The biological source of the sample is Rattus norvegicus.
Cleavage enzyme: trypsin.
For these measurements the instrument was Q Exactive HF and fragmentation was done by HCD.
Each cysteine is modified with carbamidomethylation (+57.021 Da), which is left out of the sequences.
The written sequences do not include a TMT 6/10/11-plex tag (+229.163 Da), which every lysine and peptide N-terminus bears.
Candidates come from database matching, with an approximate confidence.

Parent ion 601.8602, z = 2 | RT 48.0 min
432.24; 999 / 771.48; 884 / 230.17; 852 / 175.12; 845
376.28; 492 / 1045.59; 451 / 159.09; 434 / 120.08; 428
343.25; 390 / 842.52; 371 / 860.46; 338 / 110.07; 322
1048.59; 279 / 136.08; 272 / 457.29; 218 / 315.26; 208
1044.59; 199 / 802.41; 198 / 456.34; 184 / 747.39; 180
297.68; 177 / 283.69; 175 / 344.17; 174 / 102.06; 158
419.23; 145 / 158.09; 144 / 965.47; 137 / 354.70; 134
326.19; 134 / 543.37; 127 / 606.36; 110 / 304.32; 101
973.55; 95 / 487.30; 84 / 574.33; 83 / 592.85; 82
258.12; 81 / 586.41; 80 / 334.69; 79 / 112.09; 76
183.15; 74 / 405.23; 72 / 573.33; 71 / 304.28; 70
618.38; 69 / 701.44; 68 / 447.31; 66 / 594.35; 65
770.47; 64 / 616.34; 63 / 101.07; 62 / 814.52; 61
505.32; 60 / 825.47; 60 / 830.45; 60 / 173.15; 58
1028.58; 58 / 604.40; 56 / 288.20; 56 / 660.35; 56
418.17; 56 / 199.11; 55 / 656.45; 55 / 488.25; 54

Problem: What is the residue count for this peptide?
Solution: 8 amino acid residues.

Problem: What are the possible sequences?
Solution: IISLDAWR, 99%

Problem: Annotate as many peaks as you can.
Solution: 112.09 imm. R-NH3, 158.09 y1-NH3, 159.09 imm. W, 175.12 y1, 230.17 intact tag, 258.12 int AW, 315.26 a1, 343.25 b1, 344.17 y2-NH3, 432.24 y3, 456.34 b2, 543.37 b3, 592.85 precursor-H2O++, 656.45 b4, 660.35 y5, 747.39 y6, 771.48 b5, 814.52 a6, 842.52 b6, 860.46 y7

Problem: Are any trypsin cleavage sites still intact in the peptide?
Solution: Count: 0.